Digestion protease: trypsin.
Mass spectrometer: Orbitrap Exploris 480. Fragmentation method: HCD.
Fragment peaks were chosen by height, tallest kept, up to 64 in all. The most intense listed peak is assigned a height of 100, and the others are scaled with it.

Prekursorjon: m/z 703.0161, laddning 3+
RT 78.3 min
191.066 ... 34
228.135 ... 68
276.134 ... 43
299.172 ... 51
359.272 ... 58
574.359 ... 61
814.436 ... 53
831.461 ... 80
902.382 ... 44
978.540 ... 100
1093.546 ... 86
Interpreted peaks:
ion	m/z
y5+	574.359
y7+ +QE	831.461
b2+ +VQ	228.135
b3+ +A	299.172
y7-NH3+	814.436
internal FQ	276.134
Best candidate: VQAQSTNDGLDFQESQLVK (90%)
Chemical formula: C89H143N25O34; Calculated monoisotopic mass: 2106.0229 Da; Share of listed intensity explained: 53%; Bonds covered: 4 of 18; Residues the ladder does not order: V1-Q2, Q4-F12, Q13-E14, S15-K19